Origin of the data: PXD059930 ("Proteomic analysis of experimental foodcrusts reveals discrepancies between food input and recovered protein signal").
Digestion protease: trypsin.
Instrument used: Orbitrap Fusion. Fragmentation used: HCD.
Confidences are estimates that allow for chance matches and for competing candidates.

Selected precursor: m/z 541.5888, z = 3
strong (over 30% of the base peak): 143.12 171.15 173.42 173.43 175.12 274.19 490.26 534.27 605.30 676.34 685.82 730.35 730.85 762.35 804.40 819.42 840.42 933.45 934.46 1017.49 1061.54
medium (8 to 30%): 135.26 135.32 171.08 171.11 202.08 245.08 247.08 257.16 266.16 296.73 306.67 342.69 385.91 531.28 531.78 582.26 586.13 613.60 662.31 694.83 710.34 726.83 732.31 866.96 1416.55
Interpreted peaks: 804.40 [y7], 534.27 [y4], 933.45 [y8], 676.34 [y6], 175.12 [y1], 143.12 [a2], 730.85 [y13-CH4SO^2 13C], 730.35 [y13-CH4SO^2], 762.35 [y13^2], 1061.54 [y9], 171.11 [b2], 726.83 [y12^2], 662.31 [y11^2], 245.08 [int ED], 531.78 [y9^2 13C], 694.83 [y12-CH4SO^2], 531.28 [y9^2]
Ranking: {"VAEDM(ox)KEQAAMVER": 0.98}
Chemical formula: C65H111N19O25S2 | Bond coverage: 9 of 13 | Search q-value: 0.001 | Measured neutral mass: 1621.745 Da | Order taken from the database: D4-M5, M11-E13